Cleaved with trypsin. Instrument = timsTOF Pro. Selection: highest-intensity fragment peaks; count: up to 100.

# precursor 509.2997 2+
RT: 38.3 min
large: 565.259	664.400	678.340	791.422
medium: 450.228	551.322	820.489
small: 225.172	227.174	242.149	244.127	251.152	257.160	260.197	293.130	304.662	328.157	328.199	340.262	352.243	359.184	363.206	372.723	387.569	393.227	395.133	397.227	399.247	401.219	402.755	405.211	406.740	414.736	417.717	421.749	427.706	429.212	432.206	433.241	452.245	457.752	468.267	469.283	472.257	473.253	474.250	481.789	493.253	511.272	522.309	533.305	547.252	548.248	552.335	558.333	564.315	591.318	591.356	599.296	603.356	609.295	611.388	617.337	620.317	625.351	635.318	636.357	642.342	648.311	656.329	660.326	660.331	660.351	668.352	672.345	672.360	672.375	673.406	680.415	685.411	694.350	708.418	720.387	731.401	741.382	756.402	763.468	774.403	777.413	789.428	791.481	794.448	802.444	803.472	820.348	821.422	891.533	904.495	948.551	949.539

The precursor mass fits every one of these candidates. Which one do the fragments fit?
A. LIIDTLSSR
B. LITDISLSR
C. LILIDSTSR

C fits best.

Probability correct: 0.99
Assignments: y4 450.23, y5 +D 565.26, y6 +I 678.34, y7 +L 791.42, y8 +I 904.50, b2 +LI 227.17, b3 +L 340.26, y5-H2O 547.25, y6-H2O 660.33, y7-NH3 774.40
Further peaks fit a co-eluting peptide: AGAGVLYQLK, 2+, precursor 510.30. Ions: y2 260.20, y5 664.40, y6 763.47, y7 820.49, y9 948.55